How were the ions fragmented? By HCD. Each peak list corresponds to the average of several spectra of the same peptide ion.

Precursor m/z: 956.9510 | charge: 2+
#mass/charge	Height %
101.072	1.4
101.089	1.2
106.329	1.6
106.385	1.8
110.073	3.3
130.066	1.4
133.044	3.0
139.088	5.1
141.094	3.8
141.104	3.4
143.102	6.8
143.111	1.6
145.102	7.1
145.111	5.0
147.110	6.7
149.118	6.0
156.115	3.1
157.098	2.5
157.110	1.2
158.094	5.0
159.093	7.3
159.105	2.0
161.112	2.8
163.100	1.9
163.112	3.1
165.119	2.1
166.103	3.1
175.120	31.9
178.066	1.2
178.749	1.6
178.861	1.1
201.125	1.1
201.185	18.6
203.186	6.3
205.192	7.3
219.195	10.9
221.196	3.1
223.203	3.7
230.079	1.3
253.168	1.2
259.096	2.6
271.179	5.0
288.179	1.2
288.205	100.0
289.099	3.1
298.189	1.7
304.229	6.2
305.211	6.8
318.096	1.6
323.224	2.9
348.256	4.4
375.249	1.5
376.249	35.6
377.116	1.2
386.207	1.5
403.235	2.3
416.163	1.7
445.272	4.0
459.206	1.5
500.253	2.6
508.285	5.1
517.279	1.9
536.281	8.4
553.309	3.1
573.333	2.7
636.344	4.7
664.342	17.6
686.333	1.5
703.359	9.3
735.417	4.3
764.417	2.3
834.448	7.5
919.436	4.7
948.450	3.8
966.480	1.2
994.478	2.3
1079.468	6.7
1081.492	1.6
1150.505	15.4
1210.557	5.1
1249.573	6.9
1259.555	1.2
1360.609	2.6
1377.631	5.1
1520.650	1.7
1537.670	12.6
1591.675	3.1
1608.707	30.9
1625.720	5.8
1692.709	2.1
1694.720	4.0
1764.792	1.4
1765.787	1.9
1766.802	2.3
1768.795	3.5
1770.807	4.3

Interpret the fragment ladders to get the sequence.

Neutral mass 1911.887 Da (precursor m/z 956.9510, 2+).

y series, C-terminal residue first, counted from water plus a proton (19.018):
y1 175.120: +156.102 = R
y2 288.205: +113.085 = L/I
y3 403.235: +115.030 = D
y4 517.279: +114.044 = N
y5 703.359: +186.080 = W
y7 919.436: +216.077 = a mass that would fit C + L/I, or D + T, or E + S
y ion 1079.468: +160.032 = a mass that would fit C + G
y ion 1150.505: +71.037 = A
y ion 1249.573: +99.068 = V
y ion 1377.631: +128.058 = Q
y ion 1537.670: +160.039 = a mass that would fit C + G
From the end of the y ladder to the whole peptide (MH+): 375.22 = A with the terminal +304.21

Beginning at a proton (1.007), read the b ions from the N-terminus:
b1 376.249: +375.242 = A with the terminal +304.21
b ion 536.281: +160.032 = a mass that would fit C + G
b ion 664.342: +128.061 = Q
b ion 834.448: +170.106 = a mass that would fit A + V, or G + L/I
b ion 994.478: +160.030 = a mass that would fit C + G
b ion 1210.557: +216.079 = a mass that would fit C + L/I, or D + T, or E + S
b ion 1625.720: +415.163 = a stretch of undetermined residues
Remainder from the last b ion to MH+ minus water: 269.16 = a stretch of undetermined residues

What the steps support is [iTRAQ8plex]-A<160.032>QVA<160.030><216.079>WNDLR; they leave the rest open. Leu and Ile weigh the same, so both are written L.

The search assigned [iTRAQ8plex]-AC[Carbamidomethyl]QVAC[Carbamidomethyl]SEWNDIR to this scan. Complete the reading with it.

- C[Carbamidomethyl]: calculated 160.031, observed 160.032
- C[Carbamidomethyl]: calculated 160.031, observed 160.030
- SE: calculated 216.075, observed 216.079
Peptide mass: 1911.887 Da (calculated).

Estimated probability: 99%
Fragment ions: 175.120 -> y1+; 288.205 -> y2+; 403.235 -> y3+; 517.279 -> y4+; 703.359 -> y5+; 919.436 -> y7+; 1079.468 -> y8+; 1150.505 -> y9+; 1249.573 -> y10+; 1377.631 -> y11+; 1537.670 -> y12+; 376.249 -> b1+; 536.281 -> b2+; 664.342 -> b3+; 834.448 -> b5+; 994.478 -> b6+; 1210.557 -> b8+; 1625.720 -> b11+; 157.110 -> y1-H2O+; 158.094 -> y1-NH3+; 271.179 -> y2-NH3+; 386.207 -> y3-NH3+; 500.253 -> y4-NH3+; 686.333 -> y5-NH3+; 1360.609 -> y11-NH3+; 1520.650 -> y12-NH3+; 1608.707 -> b11-NH3+; 348.256 -> a1+; 508.285 -> a2+; 636.344 -> a3+; 966.480 -> a6+; 948.450 -> prec-NH3++; 230.079 -> int. ND; 289.099 -> int. C[Carbamidomethyl]Q; 377.116 -> int. C[Carbamidomethyl]SE; 416.163 -> int. WND; 459.206 -> int. C[Carbamidomethyl]QVA; 101.072 -> Imm-Q; 133.044 -> Imm-C(cam); 159.093 -> Imm-W; 305.211 -> whole tag